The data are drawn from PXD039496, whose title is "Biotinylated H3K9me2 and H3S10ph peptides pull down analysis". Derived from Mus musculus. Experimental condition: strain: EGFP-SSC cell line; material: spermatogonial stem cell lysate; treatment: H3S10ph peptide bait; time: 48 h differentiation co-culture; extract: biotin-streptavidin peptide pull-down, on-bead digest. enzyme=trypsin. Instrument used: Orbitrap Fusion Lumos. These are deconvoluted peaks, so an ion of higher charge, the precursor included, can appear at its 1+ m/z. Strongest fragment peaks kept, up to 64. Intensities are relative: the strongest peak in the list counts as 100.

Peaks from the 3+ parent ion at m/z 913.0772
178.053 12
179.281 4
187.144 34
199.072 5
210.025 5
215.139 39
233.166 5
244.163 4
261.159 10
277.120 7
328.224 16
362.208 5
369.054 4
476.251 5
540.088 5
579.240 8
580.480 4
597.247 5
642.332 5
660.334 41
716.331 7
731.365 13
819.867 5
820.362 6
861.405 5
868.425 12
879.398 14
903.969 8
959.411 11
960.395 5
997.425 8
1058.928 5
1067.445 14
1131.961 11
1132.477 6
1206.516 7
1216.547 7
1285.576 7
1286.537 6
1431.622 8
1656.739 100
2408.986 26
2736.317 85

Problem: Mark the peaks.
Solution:
- 1656.739: y15
- 660.334: y6
- 215.139: b2
- 187.144: a2
- 328.224: b3
- 1067.445: y19++
- 879.398: y16++
- 731.365: y7
- 868.425: y8
- 1131.961: y20++
- 959.411: y17++
- 261.159: y2
- 1431.622: y13
- 716.331: y13++
- 277.120: internal FE
- 1216.547: y11
- 820.362: y15-NH3++
- 1058.928: y19-NH3++
- 819.867: y15-H2O++
- 476.251: y4
- 642.332: y6-H2O
- 362.208: y3

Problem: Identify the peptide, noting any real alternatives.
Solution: TLIFESEC[Carbamidomethyl]TPQSQC[Carbamidomethyl]STHAPSNTNK, near certain

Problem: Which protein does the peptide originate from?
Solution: tRNA (guanine(27)-N(2))-dimethyltransferase (Trmt1l, A2RSY6), residues 557 to 580.

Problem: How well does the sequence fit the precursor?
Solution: The calculated m/z is 913.0779, so the error is -0.8 ppm.

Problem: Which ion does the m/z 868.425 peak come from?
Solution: That peak, m/z 868.425, is y8: the last 8 residues (HAPSNTNK), charge 1+.

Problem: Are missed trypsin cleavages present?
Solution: No, none.